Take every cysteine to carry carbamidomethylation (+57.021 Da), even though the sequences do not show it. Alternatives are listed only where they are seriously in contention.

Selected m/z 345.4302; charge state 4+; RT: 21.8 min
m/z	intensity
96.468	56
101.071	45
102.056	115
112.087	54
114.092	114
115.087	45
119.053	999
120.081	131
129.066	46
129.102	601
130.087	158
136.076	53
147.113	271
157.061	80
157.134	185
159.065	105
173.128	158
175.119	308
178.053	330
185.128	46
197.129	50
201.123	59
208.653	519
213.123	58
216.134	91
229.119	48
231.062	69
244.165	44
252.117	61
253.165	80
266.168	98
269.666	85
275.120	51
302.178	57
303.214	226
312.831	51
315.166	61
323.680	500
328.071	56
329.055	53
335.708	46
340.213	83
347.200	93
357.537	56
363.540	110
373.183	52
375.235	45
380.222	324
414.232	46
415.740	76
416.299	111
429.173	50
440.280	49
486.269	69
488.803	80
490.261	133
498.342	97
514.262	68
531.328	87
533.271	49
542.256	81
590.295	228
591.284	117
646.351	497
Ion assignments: 175.119: y_1, 303.214: y_2, 416.299: y_3, 208.653: y_3^2+, 531.328: y_4, 266.168: y_4^2+, 646.351: y_5, 323.680: y_5^2+, 380.222: y_6^2+, 415.740: y_7^2+, 216.134: b_2, 275.120: b_5^2+, 315.166: y_5-NH3^2+, 102.056: imm(E), 112.087: imm(R-NH3)
Match: SKM[+15.9949]EGAIN[+0.9840]DIKR [almost certain, 99%]
Molecular formula: C56H99N17O21S; Error: -0.4 ppm; Backbone bonds with an ion: 8 of 11; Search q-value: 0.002

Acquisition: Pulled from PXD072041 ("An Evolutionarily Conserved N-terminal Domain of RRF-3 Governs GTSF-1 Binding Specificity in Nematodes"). Species listed for the study: Caenorhabditis briggsae and Pristionchus pacificus. Conditions of this sample: material: whole animals (gravid adults); genotype: wild type; treatment: IgG control (rabbit IgG); time: adult; extract: immunoprecipitation. The proteins were cleaved with trypsin. The measurements used Q Exactive Plus as the mass spectrometer and HCD for fragmentation.